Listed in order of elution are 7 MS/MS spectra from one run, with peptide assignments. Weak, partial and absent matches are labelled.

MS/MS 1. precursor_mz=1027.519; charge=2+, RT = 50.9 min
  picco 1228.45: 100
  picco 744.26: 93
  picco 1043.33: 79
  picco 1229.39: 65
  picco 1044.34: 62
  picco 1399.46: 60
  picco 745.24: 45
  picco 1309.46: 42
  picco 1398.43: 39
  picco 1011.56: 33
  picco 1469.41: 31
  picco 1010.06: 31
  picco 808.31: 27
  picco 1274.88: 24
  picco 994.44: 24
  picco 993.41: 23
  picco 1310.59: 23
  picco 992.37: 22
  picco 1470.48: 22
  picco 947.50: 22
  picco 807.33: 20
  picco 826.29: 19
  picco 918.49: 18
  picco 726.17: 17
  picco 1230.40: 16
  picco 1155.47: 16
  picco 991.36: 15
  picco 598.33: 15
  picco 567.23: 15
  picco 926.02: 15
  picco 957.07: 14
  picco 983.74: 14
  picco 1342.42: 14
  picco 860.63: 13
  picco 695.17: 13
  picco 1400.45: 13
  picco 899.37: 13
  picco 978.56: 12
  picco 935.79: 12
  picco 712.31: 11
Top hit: IAATNLAGIGQPSDPSEHFK with an M+1 precursor
Estimated confidence: low, 50%
Alternative assignments: IAATNLAGIGQ(deam)PSDPSEHFK (very low, 25%); another sequence or form (very low, 25%)
Peak labels, taking the likeliest candidate: {"567.23": "b6-NH3", "695.17": "b8-NH3", "712.31": "b8", "726.17": "y6-H2O or y14-H2O²⁺", "744.26": "y6", "745.24": "y6 iso1", "807.33": "b9-H2O", "808.31": "b9-NH3", "899.37": "y17²⁺", "992.37": "b11-H2O", "993.41": "b11-NH3", "1043.33": "y9", "1044.34": "y9 iso1", "1228.45": "y11", "1229.39": "y11 iso1", "1309.46": "b14", "1310.59": "b14 iso1", "1398.43": "y13", "1469.41": "y14", "1470.48": "y14 iso1"}

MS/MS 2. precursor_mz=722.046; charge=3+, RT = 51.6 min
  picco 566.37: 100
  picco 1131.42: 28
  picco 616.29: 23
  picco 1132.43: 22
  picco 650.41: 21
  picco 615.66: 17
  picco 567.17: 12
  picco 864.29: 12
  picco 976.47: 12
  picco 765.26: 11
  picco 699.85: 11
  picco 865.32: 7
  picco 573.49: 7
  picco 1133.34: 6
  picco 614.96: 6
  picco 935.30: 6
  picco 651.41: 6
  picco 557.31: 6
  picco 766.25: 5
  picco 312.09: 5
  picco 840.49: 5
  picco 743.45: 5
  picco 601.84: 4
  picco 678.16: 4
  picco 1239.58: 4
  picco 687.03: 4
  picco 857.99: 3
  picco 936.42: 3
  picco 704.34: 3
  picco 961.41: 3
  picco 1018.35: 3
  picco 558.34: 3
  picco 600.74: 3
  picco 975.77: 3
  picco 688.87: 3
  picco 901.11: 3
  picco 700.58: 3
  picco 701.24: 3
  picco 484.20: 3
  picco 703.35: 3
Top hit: VLDRPGPPEGPLAVSDVTSEK with an M+1 precursor
Estimated confidence: high, 90%
Peak labels: {"484.20": "b4", "573.49": "y11²⁺", "601.84": "y12²⁺", "614.96": "b12²⁺", "650.41": "b13²⁺", "678.16": "y6", "699.85": "b14²⁺", "743.45": "b15²⁺", "765.26": "y7", "766.25": "y7 iso1", "840.49": "y17²⁺", "864.29": "y8", "865.32": "y8 iso1", "901.11": "b18²⁺", "935.30": "y9", "936.42": "y9 iso1", "961.41": "b9", "976.47": "y19²⁺", "1018.35": "b10"}

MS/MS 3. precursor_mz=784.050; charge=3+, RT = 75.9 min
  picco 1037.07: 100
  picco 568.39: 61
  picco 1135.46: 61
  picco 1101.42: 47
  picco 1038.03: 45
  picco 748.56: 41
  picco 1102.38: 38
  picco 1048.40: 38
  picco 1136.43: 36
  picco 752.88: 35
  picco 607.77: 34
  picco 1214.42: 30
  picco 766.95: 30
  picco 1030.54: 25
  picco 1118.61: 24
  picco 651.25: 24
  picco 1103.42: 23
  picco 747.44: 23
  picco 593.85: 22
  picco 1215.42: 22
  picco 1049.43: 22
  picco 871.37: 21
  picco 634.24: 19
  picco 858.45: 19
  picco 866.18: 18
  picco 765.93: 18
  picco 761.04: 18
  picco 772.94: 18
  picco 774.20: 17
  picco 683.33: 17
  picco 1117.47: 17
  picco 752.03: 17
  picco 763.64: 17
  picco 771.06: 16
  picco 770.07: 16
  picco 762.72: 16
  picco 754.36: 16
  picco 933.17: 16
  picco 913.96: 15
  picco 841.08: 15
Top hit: IYDMDKDGYISN(deam)GELFQVLK with an M+1 precursor
Estimated confidence: high, 90%
Peak labels: {"568.39": "y10²⁺", "607.77": "b10²⁺", "634.24": "y5", "651.25": "b11²⁺", "747.44": "y6", "858.45": "b15²⁺ or y7-H2O", "913.96": "y16²⁺", "1030.54": "y9-H2O", "1037.07": "y18²⁺", "1048.40": "y9", "1049.43": "y9 iso1", "1101.42": "b9", "1102.38": "b9 iso1", "1118.61": "y19²⁺", "1135.46": "y10", "1136.43": "y10 iso1", "1214.42": "b10", "1215.42": "b10 iso1"}

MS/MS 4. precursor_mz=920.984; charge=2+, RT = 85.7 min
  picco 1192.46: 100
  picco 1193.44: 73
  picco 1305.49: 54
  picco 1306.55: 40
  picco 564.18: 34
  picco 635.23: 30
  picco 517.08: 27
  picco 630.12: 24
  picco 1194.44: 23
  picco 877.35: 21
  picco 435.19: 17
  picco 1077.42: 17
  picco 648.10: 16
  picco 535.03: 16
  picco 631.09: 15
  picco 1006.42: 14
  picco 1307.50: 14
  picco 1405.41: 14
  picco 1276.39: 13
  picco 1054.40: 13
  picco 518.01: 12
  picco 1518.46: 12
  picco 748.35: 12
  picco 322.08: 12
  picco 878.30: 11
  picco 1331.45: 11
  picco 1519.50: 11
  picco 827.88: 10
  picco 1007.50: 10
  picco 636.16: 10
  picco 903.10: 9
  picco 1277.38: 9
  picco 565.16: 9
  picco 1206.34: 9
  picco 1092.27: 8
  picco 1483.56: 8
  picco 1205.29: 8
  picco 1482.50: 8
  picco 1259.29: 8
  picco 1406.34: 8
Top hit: WLVLC(cam)N(deam)PGLAEVIAER
Estimated confidence: very low, 25%
Alternative assignments: another sequence or form (moderate, 75%)
Peak labels: {"827.88": "y15²⁺", "1054.40": "b9 or y10"}

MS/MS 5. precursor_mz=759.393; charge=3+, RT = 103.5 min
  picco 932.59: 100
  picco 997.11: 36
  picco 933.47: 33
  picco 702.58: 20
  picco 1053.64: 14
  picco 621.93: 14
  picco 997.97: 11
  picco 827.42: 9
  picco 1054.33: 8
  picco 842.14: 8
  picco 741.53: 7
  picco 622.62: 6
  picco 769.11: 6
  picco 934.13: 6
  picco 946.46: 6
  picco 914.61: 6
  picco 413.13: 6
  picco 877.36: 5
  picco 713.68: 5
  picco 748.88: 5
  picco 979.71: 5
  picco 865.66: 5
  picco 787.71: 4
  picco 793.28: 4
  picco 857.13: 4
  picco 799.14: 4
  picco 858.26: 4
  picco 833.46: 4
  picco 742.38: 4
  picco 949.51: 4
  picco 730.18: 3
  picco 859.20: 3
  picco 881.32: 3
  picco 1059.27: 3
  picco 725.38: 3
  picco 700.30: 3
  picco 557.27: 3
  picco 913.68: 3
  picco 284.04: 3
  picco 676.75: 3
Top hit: GLLEPLGLACTFIDDISAYHK
Estimated confidence: high, 90%
Peak labels: {"413.13": "b4", "621.93": "y17³⁺", "700.30": "y6-H2O", "799.14": "y14²⁺", "827.42": "y15²⁺ or b16-H2O²⁺", "833.46": "y7", "932.59": "y17²⁺", "949.51": "b10-H2O", "997.11": "y18²⁺ or b19²⁺", "1053.64": "y19²⁺"}

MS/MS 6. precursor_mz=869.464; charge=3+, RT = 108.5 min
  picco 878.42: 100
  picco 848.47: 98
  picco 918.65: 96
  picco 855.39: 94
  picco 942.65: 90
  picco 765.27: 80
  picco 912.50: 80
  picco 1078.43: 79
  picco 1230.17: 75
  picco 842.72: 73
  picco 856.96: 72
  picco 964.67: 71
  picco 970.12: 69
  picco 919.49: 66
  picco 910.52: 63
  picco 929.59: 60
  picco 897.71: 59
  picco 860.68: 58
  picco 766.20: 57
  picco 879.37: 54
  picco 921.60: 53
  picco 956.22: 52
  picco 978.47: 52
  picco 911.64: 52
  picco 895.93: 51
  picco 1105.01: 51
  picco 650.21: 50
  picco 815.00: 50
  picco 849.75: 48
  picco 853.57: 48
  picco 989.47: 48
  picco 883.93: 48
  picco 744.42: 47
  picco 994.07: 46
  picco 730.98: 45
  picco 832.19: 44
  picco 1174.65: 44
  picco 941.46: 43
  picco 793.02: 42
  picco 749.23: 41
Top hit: IEKELEAVC(cam)QDVLSLLDNYLIK with an M+1 precursor
Estimated confidence: low, 55%
Alternative assignments: another sequence or form (low, 45%)
Peak labels: {"650.21": "y5", "765.27": "y6", "878.42": "y7", "879.37": "y7 iso1", "912.50": "b8", "978.47": "b17²⁺", "1078.43": "y9", "1230.17": "b21²⁺"}

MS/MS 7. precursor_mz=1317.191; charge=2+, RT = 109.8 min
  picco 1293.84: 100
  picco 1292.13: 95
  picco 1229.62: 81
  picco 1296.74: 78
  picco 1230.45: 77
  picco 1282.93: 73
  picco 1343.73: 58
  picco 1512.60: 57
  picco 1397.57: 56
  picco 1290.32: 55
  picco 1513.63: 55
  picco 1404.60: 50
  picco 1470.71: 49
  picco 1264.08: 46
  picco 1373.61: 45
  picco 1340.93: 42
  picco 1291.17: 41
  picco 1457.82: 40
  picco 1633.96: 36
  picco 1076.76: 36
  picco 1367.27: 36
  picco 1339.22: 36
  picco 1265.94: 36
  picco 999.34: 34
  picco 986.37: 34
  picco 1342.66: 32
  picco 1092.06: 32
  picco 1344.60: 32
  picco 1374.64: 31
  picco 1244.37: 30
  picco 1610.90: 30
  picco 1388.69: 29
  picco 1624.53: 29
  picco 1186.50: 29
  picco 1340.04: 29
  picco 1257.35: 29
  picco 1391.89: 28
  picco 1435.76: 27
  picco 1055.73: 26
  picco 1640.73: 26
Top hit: unidentified

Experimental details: The digesting enzyme was trypsin. Fragmentation type: CID. Fragment m/z values are accurate only to about 0.5.